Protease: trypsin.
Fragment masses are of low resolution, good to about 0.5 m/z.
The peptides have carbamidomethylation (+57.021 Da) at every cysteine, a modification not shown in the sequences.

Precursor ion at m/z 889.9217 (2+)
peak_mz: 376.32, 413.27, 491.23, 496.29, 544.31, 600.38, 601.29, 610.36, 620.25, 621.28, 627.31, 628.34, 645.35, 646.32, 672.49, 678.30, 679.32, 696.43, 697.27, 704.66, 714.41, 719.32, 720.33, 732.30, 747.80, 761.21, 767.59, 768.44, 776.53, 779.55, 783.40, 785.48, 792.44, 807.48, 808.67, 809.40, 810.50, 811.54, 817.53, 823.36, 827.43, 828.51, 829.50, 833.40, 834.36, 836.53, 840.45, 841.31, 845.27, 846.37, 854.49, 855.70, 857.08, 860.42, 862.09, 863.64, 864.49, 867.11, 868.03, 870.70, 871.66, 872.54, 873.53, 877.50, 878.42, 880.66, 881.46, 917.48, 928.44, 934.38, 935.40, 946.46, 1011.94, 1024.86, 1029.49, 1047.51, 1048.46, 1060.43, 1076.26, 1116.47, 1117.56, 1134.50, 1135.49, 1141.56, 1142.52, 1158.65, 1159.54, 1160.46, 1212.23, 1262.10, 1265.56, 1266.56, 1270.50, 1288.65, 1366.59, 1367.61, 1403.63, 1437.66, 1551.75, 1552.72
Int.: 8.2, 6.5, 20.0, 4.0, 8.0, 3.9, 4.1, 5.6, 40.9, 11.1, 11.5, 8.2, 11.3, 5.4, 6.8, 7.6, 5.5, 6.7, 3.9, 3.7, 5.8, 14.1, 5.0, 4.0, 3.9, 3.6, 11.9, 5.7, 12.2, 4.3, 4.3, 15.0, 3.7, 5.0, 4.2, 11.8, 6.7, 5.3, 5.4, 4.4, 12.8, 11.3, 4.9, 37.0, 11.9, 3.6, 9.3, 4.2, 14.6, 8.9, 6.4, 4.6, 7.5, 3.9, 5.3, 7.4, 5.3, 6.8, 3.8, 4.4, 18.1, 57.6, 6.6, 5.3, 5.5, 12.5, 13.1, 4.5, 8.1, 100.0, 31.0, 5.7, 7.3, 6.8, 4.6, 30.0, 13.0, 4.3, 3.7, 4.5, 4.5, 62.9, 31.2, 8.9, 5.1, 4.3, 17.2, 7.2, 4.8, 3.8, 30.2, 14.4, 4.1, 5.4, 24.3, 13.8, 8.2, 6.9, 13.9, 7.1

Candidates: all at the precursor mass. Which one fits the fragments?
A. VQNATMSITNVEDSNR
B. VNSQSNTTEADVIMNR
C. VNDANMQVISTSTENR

Result: A, VQNATMSITNVEDSNR. The matched b and y ions number 23 for A, 4 for B and 6 for C.

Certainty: 99%
Annotated peaks: y3 at 376.32, b4 at 413.27, y4 at 491.23, b5-H2O at 496.29, y5 at 620.25, y5 isotope at 621.28, b6-H2O at 627.31, b6 at 645.35, b6 isotope at 646.32, b7-H2O at 714.41, y6 at 719.32, y6 isotope at 720.33, b7 at 732.30, y14++ at 776.53, b8-H2O at 827.43, y7 at 833.40, y7 isotope at 834.36, y15++ at 840.45, b8 at 845.27, b8 isotope at 846.37, b9-H2O at 928.44, y8 at 934.38, y8 isotope at 935.40, b9 at 946.46, y9-H2O at 1029.49, y9 at 1047.51, y9 isotope at 1048.46, b10 at 1060.43, y10-H2O at 1116.47, y10-NH3 at 1117.56, y10 at 1134.50, y10 isotope at 1135.49, b11-H2O at 1141.56, b11 at 1159.54, b11 isotope at 1160.46, y11 at 1265.56, y11 isotope at 1266.56, b12-H2O at 1270.50, b12 at 1288.65, y12 at 1366.59, y12 isotope at 1367.61, b13 at 1403.63, y13 at 1437.66, y14 at 1551.75, y14 isotope at 1552.72